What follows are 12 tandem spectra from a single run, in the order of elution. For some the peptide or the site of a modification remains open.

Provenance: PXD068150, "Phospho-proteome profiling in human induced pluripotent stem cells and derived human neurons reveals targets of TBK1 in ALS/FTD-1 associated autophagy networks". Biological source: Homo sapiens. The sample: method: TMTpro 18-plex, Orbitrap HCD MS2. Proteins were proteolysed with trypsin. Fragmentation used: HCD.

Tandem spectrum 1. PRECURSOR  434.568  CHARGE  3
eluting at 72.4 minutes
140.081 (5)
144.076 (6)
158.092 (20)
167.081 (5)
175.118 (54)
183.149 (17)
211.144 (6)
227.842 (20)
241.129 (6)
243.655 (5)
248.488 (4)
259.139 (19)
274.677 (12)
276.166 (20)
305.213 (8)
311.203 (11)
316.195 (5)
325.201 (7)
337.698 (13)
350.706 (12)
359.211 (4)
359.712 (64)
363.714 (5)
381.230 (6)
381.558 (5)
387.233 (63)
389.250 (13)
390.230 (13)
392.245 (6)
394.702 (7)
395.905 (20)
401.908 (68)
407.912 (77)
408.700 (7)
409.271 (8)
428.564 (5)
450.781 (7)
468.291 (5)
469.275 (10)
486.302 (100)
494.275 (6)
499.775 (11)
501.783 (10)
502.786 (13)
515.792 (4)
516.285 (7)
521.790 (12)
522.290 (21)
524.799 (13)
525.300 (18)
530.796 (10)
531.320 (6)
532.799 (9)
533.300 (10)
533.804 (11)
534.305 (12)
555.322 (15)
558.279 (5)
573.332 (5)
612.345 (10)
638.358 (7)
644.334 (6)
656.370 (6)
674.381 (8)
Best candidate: [TMTpro]-SRTS[Phospho]PITR
Confidence in the match: 85%
Next best: [TMTpro]-SRT[Phospho]SPITR, 15%
The peaks do not settle the modification site.
Calculated mass: 1300.6825 Da | Matched intensity: 49% | Source protein: Serine/arginine repetitive matrix protein 2 (SRRM2, Q9UQ35) | Location: 1972-1979 | Organism: Homo sapiens
Interpreted peaks under the best match: 158.092 y1-NH3; 175.118 y1; 183.149 int. PI-CO; 211.144 int. PI; 243.655 y4++; 259.139 y2-NH3; 274.677 b2++; 276.166 y2; 305.213 whole tag; 316.195 b3-H2O++; 325.201 b3++; 359.712 b4-H3PO4++; 389.250 y3; 392.245 b1; 401.908 parent-H3PO4+++; 408.700 b4++; 428.564 parent-H2O+++; 468.291 y4-H2O; 469.275 y4-NH3; 486.302 y4; 531.320 b2-NH3; 555.322 y5-H3PO4; 656.370 y6-H3PO4

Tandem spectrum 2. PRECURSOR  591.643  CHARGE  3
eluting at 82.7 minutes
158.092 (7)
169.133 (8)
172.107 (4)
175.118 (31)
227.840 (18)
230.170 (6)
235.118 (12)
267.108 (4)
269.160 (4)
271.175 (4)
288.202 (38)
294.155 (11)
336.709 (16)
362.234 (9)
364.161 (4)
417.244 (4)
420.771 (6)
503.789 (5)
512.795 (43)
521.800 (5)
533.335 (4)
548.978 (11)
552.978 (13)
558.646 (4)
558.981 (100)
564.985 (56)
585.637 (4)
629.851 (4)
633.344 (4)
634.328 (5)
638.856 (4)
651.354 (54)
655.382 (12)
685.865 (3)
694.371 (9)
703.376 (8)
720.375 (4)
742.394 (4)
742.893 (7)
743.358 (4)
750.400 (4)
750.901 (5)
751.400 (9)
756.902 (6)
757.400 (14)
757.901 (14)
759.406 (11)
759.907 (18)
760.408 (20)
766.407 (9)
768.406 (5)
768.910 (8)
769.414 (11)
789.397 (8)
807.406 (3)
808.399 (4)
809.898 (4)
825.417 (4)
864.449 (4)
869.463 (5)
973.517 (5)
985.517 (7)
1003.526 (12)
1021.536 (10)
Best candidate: [TMTpro]-GPGRPVSS[Phospho]PHELR
Confidence in the match: 98%
Calculated mass: 1771.9055 Da | Matched intensity: 51% | Source protein: Protein SPT2 homolog (SPTY2D1, Q68D10) | Location: 464-476 | Organism: Homo sapiens
Interpreted peaks: 158.092 y1-NH3; 175.118 y1; 235.118 int. PH; 267.108 int. HE; 271.175 y2-NH3; 288.202 y2; 336.709 b4++; 362.234 b1; 364.161 int. PHE; 417.244 y3; 512.795 b8-H3PO4++; 558.981 parent-H3PO4+++; 585.637 parent-H2O+++; 629.851 b10-H3PO4++; 633.344 y5-H2O; 634.328 y5-NH3; 651.354 y5; 655.382 b4-NH3; 694.371 b11-H3PO4++; 720.375 y6-H3PO4; 743.358 b11++; 807.406 y7-H3PO4; 1003.526 y9-H3PO4

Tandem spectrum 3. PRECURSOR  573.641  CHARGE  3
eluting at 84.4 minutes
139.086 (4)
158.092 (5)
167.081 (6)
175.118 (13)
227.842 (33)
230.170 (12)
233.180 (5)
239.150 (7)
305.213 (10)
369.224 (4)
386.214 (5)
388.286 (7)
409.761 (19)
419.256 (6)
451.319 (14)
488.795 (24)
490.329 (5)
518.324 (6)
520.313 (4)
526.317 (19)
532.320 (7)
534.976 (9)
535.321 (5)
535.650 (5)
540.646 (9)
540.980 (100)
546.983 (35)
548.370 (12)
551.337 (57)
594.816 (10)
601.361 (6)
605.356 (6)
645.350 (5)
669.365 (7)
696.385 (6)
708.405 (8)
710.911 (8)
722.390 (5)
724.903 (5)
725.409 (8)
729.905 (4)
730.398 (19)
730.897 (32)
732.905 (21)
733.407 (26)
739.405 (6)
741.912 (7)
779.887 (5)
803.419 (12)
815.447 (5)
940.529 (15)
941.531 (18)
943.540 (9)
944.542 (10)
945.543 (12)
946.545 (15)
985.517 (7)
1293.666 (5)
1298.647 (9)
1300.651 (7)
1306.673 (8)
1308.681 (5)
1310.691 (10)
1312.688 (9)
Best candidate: [TMTpro]-NVSES[Phospho]PNRK[TMTpro]
Confidence in the match: 98%
Calculated mass: 1717.9009 Da | Matched intensity: 24% | Source protein: Peptidyl-prolyl cis-trans isomerase G (PPIG, Q13427) | Location: 411-419 | Organism: Homo sapiens
Interpreted peaks: 305.213 whole tag; 409.761 y4++; 419.256 b1; 451.319 y1; 490.329 a2; 518.324 b2; 540.980 parent-H3PO4+++; 605.356 b3; 803.419 b5-H3PO4; 985.517 y5; 1300.651 y8

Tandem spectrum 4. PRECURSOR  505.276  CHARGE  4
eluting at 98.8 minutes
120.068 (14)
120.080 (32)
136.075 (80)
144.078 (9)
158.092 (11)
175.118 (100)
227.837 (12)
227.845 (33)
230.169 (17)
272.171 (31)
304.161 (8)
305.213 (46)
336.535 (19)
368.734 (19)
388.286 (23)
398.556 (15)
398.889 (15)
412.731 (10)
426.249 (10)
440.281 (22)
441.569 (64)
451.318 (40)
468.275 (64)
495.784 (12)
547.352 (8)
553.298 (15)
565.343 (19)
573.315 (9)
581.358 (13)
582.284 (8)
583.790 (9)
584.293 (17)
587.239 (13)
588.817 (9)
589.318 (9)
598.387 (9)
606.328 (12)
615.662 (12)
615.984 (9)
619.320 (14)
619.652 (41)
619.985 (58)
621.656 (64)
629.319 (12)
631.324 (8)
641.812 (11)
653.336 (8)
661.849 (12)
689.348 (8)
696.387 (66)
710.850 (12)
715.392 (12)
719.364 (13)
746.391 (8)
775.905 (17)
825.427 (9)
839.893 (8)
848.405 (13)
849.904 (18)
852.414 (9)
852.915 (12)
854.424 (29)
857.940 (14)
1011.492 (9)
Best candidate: [TMTpro]-YLDEADRDK[TMTpro]ER
Confidence in the match: 99%
Calculated mass: 2017.0726 Da | Matched intensity: 51% | Source protein: High mobility group protein 20A (HMG20A, Q9NP66) | Location: 152-162 | Organism: Homo sapiens
Interpreted peaks: 136.075 imm. Y; 158.092 y1-NH3; 175.118 y1; 304.161 y2; 305.213 whole tag; 336.535 y5+++; 368.734 y3++; 398.556 y7+++; 398.889 y7+++ M+1; 426.249 y4++; 440.281 a1; 441.569 y8+++; 468.275 b1; 495.784 y5-NH3++; 553.298 y6-NH3++; 581.358 b2; 588.817 y7-NH3++; 589.318 y7-NH3++ M+1; 641.812 b8++; 653.336 y8-NH3++; 661.849 y8++; 696.387 b3; 710.850 y9-NH3++; 719.364 y9++; 775.905 y10++; 825.427 b4; 1011.492 b6

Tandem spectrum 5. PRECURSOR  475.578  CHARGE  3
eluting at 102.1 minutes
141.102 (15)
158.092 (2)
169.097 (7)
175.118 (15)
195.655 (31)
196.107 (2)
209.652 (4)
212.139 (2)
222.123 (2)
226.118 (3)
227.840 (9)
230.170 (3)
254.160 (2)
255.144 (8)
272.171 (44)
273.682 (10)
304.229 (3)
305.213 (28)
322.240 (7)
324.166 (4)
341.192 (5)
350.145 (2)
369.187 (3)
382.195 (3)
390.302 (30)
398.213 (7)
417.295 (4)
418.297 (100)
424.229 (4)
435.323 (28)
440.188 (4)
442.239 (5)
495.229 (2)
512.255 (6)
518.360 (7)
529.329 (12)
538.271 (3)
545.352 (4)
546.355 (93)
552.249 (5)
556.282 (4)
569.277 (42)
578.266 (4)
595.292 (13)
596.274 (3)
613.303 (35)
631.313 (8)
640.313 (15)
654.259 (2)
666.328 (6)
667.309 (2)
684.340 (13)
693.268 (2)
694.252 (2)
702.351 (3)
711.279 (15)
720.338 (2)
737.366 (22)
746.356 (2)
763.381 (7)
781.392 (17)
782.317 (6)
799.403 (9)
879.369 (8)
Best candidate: [TMTpro]-IQPAGNTS[Phospho]PR
Confidence in the match: 98%
Calculated mass: 1423.7145 Da | Matched intensity: 63% | Source protein: Casein kinase I isoform epsilon (CSNK1E, P49674) | Location: 356-365 | Organism: Homo sapiens
Interpreted peaks: 141.102 int. PA-CO; 158.092 y1-NH3; 169.097 int. PA; 175.118 y1; 226.118 int. QP; 254.160 y2-H2O; 255.144 y2-NH3; 272.171 y2; 305.213 whole tag; 341.192 y3-H3PO4; 390.302 a1; 418.297 b1; 440.188 y8++; 442.239 y4-H3PO4; 518.360 a2; 529.329 b2-NH3; 546.355 b2; 556.282 y5-H3PO4; 613.303 y6-H3PO4; 654.259 y5; 684.340 y7-H3PO4; 693.268 y6-H2O; 694.252 y6-NH3; 711.279 y6; 781.392 y8-H3PO4; 782.317 y7; 879.369 y8

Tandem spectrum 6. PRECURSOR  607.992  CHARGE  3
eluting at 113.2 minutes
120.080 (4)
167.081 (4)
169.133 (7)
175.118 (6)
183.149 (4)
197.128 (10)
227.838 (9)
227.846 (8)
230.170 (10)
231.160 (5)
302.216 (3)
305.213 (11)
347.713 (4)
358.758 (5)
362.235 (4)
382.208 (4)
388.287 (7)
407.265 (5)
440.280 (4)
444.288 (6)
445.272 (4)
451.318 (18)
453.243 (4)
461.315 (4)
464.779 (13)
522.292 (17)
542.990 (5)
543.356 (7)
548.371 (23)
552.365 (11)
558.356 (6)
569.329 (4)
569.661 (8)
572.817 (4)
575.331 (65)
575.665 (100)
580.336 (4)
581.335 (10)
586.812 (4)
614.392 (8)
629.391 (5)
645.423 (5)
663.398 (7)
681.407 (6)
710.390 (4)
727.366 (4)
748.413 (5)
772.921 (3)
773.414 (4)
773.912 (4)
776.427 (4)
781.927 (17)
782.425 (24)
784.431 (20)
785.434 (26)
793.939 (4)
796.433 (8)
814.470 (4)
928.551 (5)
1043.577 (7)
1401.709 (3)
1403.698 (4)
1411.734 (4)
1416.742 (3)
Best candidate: [TMTpro]-RVALS[Phospho]DDETK[TMTpro]
Confidence in the match: 99%
Calculated mass: 1820.9530 Da | Matched intensity: 49% | Source protein: DNA polymerase delta subunit 3 (POLD3, Q15054) | Location: 303-312 | Organism: Homo sapiens
Interpreted peaks: 231.160 b1++; 305.213 whole tag; 407.265 b5-H3PO4++; 451.318 y1; 461.315 b1; 464.779 b6-H3PO4++; 522.292 b7-H3PO4++; 543.356 b2-NH3; 552.365 y2; 575.331 parent-H3PO4+++; 575.665 parent-H3PO4+++ M+1; 586.812 b8-H3PO4++; 614.392 b3-NH3; 663.398 y3-H2O; 681.407 y3; 796.433 y4; 928.551 b6-H3PO4; 1043.577 b7-H3PO4

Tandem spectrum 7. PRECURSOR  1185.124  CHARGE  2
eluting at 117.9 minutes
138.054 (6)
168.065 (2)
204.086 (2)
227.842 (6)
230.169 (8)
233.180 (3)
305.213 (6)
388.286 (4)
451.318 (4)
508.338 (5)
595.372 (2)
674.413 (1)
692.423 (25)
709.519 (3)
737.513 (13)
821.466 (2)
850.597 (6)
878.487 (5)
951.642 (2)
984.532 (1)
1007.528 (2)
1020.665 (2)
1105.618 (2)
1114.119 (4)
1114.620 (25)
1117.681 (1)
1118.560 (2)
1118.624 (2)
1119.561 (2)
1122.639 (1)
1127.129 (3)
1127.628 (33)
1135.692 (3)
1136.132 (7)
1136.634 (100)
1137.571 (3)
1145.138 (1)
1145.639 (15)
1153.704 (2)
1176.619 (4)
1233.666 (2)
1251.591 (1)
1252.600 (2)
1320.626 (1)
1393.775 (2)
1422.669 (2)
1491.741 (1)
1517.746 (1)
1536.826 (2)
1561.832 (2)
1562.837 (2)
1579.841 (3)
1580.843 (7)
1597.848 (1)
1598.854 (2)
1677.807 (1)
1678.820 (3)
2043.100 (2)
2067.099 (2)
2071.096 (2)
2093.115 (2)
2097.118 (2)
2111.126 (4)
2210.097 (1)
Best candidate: [TMTpro]-K[TMTpro]LTS[Phospho]DEEGEPSGK[TMTpro]
Confidence in the match: 98%
Calculated mass: 2368.2345 Da | Matched intensity: 28% | Source protein: RNA polymerase-associated protein LEO1 (LEO1, Q8WVC0) | Location: 627-639 | Organism: Homo sapiens
Interpreted peaks: 305.213 whole tag; 451.318 y1; 508.338 y2; 595.372 y3; 674.413 y4-H2O; 692.423 y4; 709.519 a1; 737.513 b1; 821.466 y5; 850.597 b2; 878.487 y6; 951.642 b3; 1007.528 y7; 1020.665 b4-H3PO4; 1118.560 y8-H2O; 1119.561 y8-H2O M+1; 1135.692 b5-H3PO4; 1136.132 parent-H3PO4++; 1233.666 b5; 1251.591 y9; 1252.600 y9 M+1; 1320.626 y10-H3PO4; 1393.775 b7-H3PO4; 1491.741 b7; 1579.841 b9-H3PO4; 1677.807 b9

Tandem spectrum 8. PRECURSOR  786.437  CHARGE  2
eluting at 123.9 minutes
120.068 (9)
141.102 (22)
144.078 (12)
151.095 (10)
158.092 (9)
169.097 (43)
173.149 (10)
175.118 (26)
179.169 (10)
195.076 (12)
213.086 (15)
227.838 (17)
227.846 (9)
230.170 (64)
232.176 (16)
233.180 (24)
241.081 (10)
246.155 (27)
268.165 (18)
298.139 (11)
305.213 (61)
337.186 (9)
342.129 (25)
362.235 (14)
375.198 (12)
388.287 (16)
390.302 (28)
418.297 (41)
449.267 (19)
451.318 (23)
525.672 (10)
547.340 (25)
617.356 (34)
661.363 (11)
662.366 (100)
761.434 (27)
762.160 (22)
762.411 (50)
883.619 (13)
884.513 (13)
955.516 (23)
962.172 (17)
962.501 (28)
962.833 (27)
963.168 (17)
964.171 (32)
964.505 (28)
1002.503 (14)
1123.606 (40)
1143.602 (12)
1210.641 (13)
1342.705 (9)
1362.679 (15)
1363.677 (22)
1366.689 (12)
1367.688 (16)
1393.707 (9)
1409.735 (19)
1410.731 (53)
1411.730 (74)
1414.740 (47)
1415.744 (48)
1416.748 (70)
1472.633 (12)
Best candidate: [TMTpro]-GSPAPAVLAEEAR
Confidence in the match: 90%
Calculated mass: 1570.8640 Da | Matched intensity: 18% | Source protein: Isoform 2 of NADH dehydrogenase [ubiquinone] flavoprotein 3, mitochondrial (NDUFV3, P56181-2) | Location: 305-317 | Organism: Homo sapiens
Interpreted peaks: 158.092 y1-NH3; 175.118 y1; 246.155 y2; 305.213 whole tag; 362.235 b1; 375.198 y3; 449.267 b2; 617.356 b4; 884.513 b7; 955.516 y9; 1123.606 y11; 1210.641 y12

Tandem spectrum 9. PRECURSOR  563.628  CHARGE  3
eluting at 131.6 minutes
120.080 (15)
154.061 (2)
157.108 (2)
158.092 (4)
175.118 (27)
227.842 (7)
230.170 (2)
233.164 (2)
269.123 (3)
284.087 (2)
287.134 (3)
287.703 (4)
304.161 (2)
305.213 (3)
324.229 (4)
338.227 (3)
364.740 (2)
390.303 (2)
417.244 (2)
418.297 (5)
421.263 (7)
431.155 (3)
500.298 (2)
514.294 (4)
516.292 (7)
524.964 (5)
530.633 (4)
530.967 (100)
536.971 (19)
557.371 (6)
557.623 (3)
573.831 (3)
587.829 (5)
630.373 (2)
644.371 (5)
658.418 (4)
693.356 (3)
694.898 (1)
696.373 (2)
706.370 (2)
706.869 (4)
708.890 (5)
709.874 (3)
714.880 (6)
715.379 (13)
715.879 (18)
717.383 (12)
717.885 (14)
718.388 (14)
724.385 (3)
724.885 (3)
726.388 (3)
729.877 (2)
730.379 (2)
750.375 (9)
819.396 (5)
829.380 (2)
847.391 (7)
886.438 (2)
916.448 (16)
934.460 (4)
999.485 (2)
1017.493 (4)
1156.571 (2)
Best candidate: [TMTpro]-IRTPS[Phospho]GEFLER
Confidence in the match: 98%
Calculated mass: 1687.8619 Da | Matched intensity: 57% | Source protein: FAS-associated factor 1 (FAF1, Q9UNN5) | Location: 578-588 | Organism: Homo sapiens
Interpreted peaks: 120.080 imm. F; 157.108 y1-H2O; 158.092 y1-NH3; 175.118 y1; 287.134 y2-NH3; 287.703 b2++; 304.161 y2; 305.213 whole tag; 338.227 b3++; 390.303 a1; 417.244 y3; 418.297 b1; 421.263 b5-H3PO4++; 514.294 b7-H3PO4++; 530.967 parent-H3PO4+++; 557.371 b2-NH3; 557.623 parent-H2O+++; 587.829 b8-H3PO4++; 644.371 b9-H3PO4++; 658.418 b3-NH3; 693.356 y5; 708.890 b10-H3PO4++; 750.375 y6; 819.396 y7-H3PO4; 916.448 y8-H3PO4; 1017.493 y9-H3PO4

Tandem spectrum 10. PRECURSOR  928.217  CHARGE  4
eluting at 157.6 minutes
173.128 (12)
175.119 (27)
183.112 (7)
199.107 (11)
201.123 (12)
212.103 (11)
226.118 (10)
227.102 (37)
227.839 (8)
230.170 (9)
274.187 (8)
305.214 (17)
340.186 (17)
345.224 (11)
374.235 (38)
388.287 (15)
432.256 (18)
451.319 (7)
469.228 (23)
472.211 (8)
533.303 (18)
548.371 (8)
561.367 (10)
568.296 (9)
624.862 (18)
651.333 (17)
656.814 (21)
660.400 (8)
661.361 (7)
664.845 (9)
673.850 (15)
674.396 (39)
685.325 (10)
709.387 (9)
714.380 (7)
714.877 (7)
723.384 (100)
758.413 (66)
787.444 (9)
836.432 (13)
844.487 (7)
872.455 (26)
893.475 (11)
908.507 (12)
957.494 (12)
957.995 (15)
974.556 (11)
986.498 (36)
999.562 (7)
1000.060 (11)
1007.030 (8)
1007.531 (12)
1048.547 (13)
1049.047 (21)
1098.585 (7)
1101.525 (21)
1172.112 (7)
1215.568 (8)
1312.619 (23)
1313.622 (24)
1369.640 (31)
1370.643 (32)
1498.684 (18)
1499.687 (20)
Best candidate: [TMTpro]-S[Phospho]PGSNSK[TMTpro]VPEIEVTVEGPNNNNPQTSAVR
Confidence in the match: 90%
Calculated mass: 3708.8605 Da | Matched intensity: 64% | Source protein: General transcription factor II-I (GTF2I, P78347) | Location: 674-702 | Organism: Homo sapiens
Interpreted peaks: 173.128 int. VT-CO; 175.119 y1; 183.112 int. VT-H2O; 199.107 int. PE-CO; 201.123 int. VT; 212.103 int. PN; 226.118 int. PQ; 227.102 int. PE; 274.187 y2; 305.214 whole tag; 340.186 int. PEI; 345.224 y3; 432.256 y4; 469.228 int. PEIE; 472.211 b1; 533.303 y5; 568.296 int. PEIEV; 624.862 b7-H3PO4++; 661.361 y6; 664.845 b7-H2O++; 673.850 b7++; 674.396 b8-H3PO4++; 714.380 b8-H2O++; 714.877 b8-NH3++; 723.384 b8++; 758.413 y7; 787.444 b10-H3PO4++; 836.432 b10++; 872.455 y8; 908.507 b12-H3PO4++; 957.494 b12++; 957.995 b12++ M+1; 986.498 y9; 1007.030 b13++; 1007.531 b13++ M+1; 1048.547 b14-H2O++; 1049.047 b14-NH3++

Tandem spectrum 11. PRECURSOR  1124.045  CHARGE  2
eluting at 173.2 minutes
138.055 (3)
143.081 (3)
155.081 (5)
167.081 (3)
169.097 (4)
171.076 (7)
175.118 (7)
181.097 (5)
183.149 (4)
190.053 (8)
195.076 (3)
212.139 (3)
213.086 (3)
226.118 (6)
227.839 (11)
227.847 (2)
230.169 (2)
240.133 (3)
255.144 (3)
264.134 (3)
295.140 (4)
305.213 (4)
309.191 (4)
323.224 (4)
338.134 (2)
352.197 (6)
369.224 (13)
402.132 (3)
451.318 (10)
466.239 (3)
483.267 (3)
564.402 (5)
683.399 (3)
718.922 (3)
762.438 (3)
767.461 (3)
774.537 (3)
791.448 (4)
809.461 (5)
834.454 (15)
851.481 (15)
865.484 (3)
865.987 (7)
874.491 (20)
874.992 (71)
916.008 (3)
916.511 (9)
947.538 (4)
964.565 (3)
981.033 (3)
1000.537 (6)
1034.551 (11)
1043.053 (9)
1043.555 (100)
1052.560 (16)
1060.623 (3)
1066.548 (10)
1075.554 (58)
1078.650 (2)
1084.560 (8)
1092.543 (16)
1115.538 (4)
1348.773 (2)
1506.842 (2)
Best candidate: [Acetyl]-M[Oxidation]ET[Phospho]PGASASSLLLPAASRPPR
Confidence in the match: 50%
Next best: [Acetyl]-M[Oxidation]ETPGASAS[Phospho]SLLLPAASRPPR, 15%; [Acetyl]-M[Oxidation]ETPGAS[Phospho]ASSLLLPAASRPPR, 10%; [Acetyl]-M[Oxidation]ETPGASASS[Phospho]LLLPAASRPPR, 10%
The peaks do not settle the modification site.
Source protein: Splicing factor ESS-2 homolog (ESS2, Q96DF8) | Location: 1-21 | Organism: Homo sapiens
Interpreted peaks under the best match: 175.118 y1; 190.053 b1; 226.118 int. PGA; 240.133 int. PAA; 255.144 y2-NH3; 352.197 y3-NH3; 369.224 y3; 402.132 b3-H3PO4; 483.267 int. PAASR; 683.399 y6; 834.454 y8-NH3; 851.481 y8; 865.484 y18-H2O++; 865.987 y18-NH3++; 874.491 y18++; 916.008 y19-H3PO4++; 947.538 y9-NH3; 964.565 y9; 1060.623 y10-NH3; 1115.538 parent-NH3++

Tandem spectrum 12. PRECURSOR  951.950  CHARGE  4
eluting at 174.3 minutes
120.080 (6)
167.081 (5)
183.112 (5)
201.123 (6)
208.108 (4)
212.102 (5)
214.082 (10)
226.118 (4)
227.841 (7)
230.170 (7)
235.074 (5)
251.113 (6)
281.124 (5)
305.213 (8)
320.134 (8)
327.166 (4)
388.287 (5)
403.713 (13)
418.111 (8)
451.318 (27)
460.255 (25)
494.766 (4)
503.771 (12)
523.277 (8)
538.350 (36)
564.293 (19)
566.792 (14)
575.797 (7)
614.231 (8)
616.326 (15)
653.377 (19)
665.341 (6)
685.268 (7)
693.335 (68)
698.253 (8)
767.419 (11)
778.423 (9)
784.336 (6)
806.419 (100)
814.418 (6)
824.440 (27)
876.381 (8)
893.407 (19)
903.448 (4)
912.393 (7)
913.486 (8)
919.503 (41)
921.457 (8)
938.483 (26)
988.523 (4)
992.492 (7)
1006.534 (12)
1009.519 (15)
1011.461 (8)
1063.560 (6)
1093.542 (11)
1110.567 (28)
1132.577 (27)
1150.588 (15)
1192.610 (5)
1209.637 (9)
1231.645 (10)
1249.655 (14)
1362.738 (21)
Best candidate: [TMTpro]-GSDELLSGSVLSS[Phospho]PNSNM[Oxidation]SSM[Oxidation]VVTANGNDSK[TMTpro]
Confidence in the match: 55%
Next best: [TMTpro]-GSDELLSGSVLSSPNS[Phospho]NM[Oxidation]SSM[Oxidation]VVTANGNDSK[TMTpro], 10%; [TMTpro]-GSDELLSGSVLSSPNSNM[Oxidation]S[Phospho]SM[Oxidation]VVTANGNDSK[TMTpro], 10%; [TMTpro]-GSDELLSGSVLSSPNSNM[Oxidation]SS[Phospho]M[Oxidation]VVTANGNDSK[TMTpro], 10%
The peaks do not settle the modification site.
Source protein: Polypyrimidine tract-binding protein 2 (PTBP2, Q9UKA9) | Location: 15-45 | Organism: Homo sapiens
Interpreted peaks under the best match: 183.112 int. LS-H2O; 201.123 int. LS; 212.102 int. PN; 235.074 int. M[Oxidation]S; 305.213 whole tag; 451.318 y1; 538.350 y2; 564.293 b3; 653.377 y3; 665.341 a4; 693.335 b4; 767.419 y4; 778.423 a5; 806.419 b5; 824.440 y5; 919.503 b6; 921.457 y6-NH3; 938.483 y6; 988.523 b7-H2O; 992.492 y7-NH3; 1006.534 b7; 1009.519 y7; 1063.560 b8; 1093.542 y8-NH3; 1110.567 y8; 1132.577 b9-H2O; 1150.588 b9; 1192.610 y9-NH3; 1209.637 y9; 1231.645 b10-H2O; 1249.655 b10; 1362.738 b11